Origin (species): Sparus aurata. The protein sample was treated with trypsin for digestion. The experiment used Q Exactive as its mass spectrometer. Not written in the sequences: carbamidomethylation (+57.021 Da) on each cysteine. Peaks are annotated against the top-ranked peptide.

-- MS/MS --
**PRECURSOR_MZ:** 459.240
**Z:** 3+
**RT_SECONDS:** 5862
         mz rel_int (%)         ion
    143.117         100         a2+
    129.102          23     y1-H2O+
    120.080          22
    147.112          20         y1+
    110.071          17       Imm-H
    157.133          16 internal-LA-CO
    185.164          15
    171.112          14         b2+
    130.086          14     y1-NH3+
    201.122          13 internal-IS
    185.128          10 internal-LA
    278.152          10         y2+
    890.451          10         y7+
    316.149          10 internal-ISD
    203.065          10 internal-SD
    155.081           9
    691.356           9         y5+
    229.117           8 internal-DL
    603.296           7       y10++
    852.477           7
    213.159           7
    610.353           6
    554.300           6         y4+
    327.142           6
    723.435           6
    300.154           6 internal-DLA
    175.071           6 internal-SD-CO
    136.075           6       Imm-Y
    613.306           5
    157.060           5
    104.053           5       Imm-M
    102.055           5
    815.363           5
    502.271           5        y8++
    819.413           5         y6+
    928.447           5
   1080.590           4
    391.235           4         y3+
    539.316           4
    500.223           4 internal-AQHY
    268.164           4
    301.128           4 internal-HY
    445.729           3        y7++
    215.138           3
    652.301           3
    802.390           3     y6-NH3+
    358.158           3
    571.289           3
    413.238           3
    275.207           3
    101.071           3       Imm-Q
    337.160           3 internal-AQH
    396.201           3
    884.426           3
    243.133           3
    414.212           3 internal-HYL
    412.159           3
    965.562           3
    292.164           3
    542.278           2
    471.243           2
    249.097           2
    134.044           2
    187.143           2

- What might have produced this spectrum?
  1. GISDLAQHYLMK, 99%

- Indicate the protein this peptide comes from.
  T-complex protein 1 subunit gamma (CCT3, A0A671URF2), residues 294 to 305.